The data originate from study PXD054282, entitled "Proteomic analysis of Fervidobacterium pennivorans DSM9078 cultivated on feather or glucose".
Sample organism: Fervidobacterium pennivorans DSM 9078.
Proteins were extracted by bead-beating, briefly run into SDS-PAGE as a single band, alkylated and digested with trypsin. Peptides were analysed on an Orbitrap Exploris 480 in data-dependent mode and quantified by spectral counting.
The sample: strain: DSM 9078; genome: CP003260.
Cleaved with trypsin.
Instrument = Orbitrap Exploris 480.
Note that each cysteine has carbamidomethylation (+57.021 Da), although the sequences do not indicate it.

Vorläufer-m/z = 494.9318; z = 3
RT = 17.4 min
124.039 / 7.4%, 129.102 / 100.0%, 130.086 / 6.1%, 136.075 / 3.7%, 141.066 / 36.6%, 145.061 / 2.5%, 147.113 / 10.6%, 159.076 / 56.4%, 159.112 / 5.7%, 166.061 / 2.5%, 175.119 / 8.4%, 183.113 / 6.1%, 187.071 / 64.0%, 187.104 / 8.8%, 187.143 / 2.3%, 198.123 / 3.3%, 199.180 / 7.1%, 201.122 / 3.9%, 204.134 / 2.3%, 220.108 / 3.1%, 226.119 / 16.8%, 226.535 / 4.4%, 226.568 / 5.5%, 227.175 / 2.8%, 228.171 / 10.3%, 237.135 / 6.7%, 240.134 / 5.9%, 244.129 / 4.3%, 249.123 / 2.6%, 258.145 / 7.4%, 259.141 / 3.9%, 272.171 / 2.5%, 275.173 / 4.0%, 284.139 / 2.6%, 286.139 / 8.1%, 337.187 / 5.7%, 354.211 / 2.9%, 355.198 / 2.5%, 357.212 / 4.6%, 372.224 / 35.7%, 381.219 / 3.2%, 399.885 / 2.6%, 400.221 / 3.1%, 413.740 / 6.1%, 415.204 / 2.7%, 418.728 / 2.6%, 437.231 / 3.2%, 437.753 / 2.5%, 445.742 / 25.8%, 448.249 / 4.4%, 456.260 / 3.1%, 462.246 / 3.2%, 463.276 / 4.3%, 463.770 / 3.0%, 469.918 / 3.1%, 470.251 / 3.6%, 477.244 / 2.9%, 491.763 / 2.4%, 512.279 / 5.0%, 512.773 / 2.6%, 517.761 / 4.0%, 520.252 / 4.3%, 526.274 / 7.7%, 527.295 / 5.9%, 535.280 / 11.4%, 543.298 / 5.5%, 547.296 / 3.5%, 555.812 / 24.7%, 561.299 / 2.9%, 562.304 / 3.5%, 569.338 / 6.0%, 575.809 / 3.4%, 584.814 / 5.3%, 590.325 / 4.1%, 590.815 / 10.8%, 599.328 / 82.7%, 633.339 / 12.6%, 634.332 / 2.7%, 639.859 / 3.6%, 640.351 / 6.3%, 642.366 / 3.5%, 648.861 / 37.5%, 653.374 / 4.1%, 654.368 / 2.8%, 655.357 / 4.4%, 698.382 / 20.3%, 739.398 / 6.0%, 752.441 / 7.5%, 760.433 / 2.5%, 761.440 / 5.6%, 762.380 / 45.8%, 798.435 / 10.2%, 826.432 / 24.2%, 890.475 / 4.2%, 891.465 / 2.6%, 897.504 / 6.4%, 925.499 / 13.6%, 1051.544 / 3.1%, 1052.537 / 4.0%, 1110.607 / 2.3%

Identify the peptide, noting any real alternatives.
* GEVSGGGRKPWPQK	secure

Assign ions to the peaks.
| m/z | ion |
|---|---|
| 129.102 | y1-H2O |
| 599.328 | y11 2+ |
| 187.071 | b2 |
| 159.076 | a2 |
| 648.861 | y12 2+ |
| 372.224 | y3 |
| 555.812 | y10 2+ |
| 226.119 | internal-VSG-H2O |
| 590.815 | y11-NH3 2+ |
| 147.113 | y1 |
| 286.139 | b3 |
| 258.145 | a3 |
| 640.351 | y12-NH3 2+ |
| 130.086 | y1-NH3 |
| 527.295 | y9 2+ |
| 655.357 | y5 |
| 244.129 | internal-VSG |
| 590.325 | y11-H2O 2+ |
| 275.173 | y2 |
| 639.859 | y12-H2O 2+ |
| 547.296 | y10-NH3 2+ |
| 400.221 | y11 3+ 13C |
| 354.211 | y3-H2O |
| 399.885 | y11 3+ |
| 355.198 | y3-NH3 |
| 1110.607 | y10 |
Further peaks fit a co-eluting peptide: VKELM[Oxidation]TPR (2+, m/z 495.28): y1 175.119, b2 228.171, y2 272.171, b3 357.212, y4 520.252, y5 633.339, y6 762.380, y7 890.475